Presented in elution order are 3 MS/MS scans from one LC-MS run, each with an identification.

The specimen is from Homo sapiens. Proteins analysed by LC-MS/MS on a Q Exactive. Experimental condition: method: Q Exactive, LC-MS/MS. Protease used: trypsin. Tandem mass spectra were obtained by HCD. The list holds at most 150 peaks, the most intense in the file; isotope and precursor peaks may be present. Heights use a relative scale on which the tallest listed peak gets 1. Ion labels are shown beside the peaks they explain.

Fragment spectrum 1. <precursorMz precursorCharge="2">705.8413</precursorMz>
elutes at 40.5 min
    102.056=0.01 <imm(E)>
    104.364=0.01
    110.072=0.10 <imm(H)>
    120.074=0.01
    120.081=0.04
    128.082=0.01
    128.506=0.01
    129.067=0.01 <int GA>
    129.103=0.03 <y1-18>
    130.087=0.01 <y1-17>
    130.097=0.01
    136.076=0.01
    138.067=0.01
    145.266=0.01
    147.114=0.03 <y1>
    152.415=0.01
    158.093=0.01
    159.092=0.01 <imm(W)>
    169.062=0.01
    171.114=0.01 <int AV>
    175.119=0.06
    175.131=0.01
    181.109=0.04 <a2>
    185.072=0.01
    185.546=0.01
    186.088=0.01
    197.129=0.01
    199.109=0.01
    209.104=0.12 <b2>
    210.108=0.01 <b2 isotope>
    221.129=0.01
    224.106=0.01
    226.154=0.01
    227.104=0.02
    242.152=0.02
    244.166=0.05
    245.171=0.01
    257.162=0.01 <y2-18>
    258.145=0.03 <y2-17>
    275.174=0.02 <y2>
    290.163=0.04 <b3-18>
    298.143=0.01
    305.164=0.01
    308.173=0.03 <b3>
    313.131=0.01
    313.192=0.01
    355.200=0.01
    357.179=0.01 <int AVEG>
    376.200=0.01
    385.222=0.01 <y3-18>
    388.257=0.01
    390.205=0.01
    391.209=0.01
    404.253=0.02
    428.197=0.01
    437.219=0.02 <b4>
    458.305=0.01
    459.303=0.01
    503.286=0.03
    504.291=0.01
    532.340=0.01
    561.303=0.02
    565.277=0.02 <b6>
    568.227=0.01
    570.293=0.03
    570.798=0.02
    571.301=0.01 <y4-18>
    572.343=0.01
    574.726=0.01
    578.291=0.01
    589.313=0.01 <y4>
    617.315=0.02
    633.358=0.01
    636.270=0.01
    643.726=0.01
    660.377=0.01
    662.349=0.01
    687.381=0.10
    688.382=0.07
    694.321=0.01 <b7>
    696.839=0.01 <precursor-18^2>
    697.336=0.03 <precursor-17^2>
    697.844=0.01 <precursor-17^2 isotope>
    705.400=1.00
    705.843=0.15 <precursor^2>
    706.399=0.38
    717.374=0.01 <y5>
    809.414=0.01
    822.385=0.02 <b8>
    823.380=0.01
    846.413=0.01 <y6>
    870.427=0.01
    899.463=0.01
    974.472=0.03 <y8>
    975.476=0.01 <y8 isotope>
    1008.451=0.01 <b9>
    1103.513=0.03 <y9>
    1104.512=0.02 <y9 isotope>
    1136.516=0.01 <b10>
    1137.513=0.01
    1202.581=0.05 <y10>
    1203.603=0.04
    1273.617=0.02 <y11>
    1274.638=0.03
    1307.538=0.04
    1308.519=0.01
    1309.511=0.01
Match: HAVEGAEQWQQK
Conf.: confident
Close rivals: n/a

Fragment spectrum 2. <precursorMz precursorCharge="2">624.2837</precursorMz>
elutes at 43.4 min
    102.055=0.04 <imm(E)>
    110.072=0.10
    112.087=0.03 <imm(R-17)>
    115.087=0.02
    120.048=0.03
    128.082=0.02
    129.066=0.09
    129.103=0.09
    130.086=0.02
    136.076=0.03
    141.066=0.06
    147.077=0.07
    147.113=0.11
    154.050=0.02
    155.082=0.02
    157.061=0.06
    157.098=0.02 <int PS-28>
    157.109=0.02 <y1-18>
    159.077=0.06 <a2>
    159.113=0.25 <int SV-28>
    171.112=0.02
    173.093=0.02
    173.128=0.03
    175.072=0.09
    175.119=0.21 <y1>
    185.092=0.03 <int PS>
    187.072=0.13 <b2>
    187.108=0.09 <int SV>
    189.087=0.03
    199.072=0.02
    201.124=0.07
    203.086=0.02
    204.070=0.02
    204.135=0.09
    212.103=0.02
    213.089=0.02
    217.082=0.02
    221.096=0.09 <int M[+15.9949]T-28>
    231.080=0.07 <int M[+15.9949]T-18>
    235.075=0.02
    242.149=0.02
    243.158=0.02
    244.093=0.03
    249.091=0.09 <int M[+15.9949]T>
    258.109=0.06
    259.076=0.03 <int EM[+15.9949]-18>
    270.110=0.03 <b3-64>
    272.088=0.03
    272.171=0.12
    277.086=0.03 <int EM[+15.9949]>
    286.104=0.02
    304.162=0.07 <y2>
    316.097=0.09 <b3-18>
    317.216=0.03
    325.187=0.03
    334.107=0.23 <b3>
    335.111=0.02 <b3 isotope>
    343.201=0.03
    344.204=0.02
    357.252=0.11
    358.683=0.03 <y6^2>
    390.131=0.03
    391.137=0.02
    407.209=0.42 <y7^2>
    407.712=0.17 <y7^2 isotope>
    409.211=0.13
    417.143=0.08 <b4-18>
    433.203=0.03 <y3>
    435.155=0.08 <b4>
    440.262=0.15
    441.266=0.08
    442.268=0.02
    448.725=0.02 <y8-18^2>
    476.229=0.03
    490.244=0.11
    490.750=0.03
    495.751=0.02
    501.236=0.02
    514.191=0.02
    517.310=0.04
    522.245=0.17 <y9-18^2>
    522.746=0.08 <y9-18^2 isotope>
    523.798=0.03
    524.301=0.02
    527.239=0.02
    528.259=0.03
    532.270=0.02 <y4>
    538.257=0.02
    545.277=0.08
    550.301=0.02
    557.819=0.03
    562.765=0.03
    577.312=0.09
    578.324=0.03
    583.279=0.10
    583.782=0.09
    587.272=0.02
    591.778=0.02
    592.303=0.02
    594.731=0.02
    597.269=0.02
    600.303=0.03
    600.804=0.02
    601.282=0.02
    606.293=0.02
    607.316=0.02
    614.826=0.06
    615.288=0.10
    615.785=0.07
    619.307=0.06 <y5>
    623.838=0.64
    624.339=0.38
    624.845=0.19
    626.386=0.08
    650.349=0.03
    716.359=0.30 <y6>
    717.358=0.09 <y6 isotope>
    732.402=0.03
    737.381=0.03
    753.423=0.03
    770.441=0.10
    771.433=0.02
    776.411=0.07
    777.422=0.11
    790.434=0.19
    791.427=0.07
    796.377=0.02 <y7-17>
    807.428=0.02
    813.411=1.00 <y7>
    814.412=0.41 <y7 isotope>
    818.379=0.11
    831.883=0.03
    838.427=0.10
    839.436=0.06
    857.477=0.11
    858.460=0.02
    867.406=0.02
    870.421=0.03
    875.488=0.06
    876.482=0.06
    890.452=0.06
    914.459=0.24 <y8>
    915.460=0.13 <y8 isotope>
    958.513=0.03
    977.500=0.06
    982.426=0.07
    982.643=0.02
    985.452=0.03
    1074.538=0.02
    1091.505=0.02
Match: GEM[+15.9949]TPPSVEER
Conf.: confident
Close rivals: n/a

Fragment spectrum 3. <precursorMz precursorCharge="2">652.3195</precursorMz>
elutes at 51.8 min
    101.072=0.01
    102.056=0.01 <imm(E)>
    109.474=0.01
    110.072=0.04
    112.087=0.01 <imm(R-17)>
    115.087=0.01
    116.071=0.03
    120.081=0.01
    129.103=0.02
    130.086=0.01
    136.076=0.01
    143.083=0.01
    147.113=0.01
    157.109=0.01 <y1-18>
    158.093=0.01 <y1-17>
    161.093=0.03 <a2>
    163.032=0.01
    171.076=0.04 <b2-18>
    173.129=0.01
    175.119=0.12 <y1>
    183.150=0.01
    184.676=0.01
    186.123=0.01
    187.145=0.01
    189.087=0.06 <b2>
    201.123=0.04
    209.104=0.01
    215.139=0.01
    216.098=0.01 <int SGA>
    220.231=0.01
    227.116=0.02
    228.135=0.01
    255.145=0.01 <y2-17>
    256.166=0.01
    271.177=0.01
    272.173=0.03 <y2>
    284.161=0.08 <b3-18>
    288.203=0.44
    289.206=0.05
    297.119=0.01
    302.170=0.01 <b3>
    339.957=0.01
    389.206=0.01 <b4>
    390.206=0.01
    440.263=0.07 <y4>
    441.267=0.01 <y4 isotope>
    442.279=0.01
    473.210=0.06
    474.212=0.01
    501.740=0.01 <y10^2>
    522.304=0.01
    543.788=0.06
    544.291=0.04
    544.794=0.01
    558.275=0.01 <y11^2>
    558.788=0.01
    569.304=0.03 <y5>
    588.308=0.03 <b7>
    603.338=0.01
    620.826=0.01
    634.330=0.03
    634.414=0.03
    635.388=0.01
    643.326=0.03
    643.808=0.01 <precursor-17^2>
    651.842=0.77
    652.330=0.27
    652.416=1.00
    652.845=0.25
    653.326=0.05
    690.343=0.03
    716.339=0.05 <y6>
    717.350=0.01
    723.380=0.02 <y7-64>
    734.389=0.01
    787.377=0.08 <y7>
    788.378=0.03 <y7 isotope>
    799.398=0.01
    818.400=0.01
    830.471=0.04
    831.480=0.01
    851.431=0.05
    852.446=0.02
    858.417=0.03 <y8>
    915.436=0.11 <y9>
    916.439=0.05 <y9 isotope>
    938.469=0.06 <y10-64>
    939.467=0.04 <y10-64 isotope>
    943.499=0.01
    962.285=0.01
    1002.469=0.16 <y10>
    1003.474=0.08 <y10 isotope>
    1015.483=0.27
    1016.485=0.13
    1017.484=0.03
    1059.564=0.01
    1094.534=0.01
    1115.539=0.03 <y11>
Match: STLSGAAM[+15.9949]EPAPR
Conf.: confident
Close rivals: n/a